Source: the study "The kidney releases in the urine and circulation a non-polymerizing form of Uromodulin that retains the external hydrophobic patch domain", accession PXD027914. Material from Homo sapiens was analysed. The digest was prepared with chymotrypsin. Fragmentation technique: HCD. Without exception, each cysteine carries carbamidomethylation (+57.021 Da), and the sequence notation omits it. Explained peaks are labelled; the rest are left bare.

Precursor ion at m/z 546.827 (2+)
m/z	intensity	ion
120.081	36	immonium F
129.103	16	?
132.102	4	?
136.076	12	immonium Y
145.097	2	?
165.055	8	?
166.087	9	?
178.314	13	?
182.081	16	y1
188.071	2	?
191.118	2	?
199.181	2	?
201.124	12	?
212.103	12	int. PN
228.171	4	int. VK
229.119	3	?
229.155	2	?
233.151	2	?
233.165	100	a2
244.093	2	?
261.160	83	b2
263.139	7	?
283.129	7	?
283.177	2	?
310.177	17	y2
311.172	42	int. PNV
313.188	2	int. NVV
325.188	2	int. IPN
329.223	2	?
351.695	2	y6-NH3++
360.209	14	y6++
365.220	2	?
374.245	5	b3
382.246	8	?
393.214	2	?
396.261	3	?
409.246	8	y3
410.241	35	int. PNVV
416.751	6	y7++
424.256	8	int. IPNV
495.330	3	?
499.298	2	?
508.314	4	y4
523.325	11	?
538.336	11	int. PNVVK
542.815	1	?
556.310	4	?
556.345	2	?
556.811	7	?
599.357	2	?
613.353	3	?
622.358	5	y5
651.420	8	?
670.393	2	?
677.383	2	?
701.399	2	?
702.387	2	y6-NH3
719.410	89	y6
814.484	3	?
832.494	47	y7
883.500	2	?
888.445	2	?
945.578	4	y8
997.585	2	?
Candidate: FIIPNVVKY 99%
Monoisotopic mass: 1091.6379 Da; Cleavages seen: 8 of 8; From protein: L-lactate dehydrogenase A chain (LDHA, P00338); Organism: Homo sapiens; Neutral mass: 1091.639 Da; Residues whose order the peaks leave open: none